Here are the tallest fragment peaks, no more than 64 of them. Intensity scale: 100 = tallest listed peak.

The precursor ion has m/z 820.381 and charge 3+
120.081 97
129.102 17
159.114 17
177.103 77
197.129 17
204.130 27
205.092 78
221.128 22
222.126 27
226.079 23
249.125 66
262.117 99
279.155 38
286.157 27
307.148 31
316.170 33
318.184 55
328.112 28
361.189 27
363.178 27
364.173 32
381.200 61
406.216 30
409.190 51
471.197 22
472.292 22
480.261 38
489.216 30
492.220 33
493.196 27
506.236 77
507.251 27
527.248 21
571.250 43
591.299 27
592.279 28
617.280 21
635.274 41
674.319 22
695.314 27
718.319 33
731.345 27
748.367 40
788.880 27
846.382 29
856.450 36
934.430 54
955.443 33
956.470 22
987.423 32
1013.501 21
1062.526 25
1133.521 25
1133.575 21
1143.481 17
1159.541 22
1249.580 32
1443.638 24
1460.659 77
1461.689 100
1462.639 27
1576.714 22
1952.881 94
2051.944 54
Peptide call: GFGFVTFENPDDAKDALEGMNGK (confidence 90%)
Modified residues: none | Chemical formula: C108H159N27O37S | Matched intensity: 36% | Bonds covered: 9 of 22 | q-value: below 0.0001 | Neutral mass: 2458.121 Da | Order not fixed by the main ion series: G1-G3, V5-N9, P10-D12, D15-A16, G19-K23
Assignments:
| m/z | ion |
|---|---|
| 120.081 | imm. F |
| 129.102 | y1-H2O+ |
| 177.103 | a2+ |
| 262.117 | b3+ |
| 328.112 | internal PDD |
| 409.190 | b4+ |
| 489.216 | y5-NH3+ |
| 506.236 | y5+ |
| 527.248 | internal PDDAK |
| 591.299 | b6-H2O+ |
| 617.280 | y6-H2O+ |
| 635.274 | y6+ |
| 731.345 | y7-NH3+ |
| 748.367 | y7+ |
| 934.430 | y9+ |
| 1062.526 | y10+ |
| 1133.575 | y11+ |
| 1443.638 | y14-NH3+ |
| 1460.659 | y14+ |

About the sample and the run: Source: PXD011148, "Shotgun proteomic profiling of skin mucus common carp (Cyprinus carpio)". Source organism: Cyprinus carpio. Conditions of this sample: material: skin mucus; treatment: Ichthyophthirius multifiliis exposure by cohabitation; time: 9 days post-exposure; group: exposed 9 days. Enzymatic digestion was performed using trypsin. Instrument: TripleTOF 5600.